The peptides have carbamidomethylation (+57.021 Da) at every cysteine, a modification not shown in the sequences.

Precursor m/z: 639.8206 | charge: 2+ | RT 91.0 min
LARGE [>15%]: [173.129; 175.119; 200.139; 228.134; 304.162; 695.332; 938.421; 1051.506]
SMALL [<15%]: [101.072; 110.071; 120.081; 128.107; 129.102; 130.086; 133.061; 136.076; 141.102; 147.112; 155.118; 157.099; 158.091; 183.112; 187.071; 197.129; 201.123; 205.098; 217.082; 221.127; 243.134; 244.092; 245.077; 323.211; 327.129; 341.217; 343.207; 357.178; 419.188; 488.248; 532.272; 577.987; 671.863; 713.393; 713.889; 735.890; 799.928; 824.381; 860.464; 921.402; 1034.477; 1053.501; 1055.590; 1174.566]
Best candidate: NIINEYIDER [confident]
Mods: none
Elemental formula: C55H87N15O20
Precursor mass error: +1.1 ppm
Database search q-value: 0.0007
Precursor neutral mass: 1277.627 Da
Matched peaks: {"Y immonium": 136.08, "y1-NH3": 158.09, "y1": 175.12, "a2": 200.14, "int(DE-CO)": 217.08, "b2": 228.13, "int(NE)": 244.09, "int(DE)": 245.08, "y2": 304.16, "b3-H2O": 323.21, "b3": 341.22, "int(INE)": 357.18, "y3": 419.19, "y4": 532.27, "y5": 695.33, "y6": 824.38, "y7-NH3": 921.40, "y7": 938.42, "y8-NH3": 1034.48, "y8": 1051.51}

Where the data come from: Protein cleavage by trypsin. Precursors were fragmented using HCD; instrument: Q Exactive HF.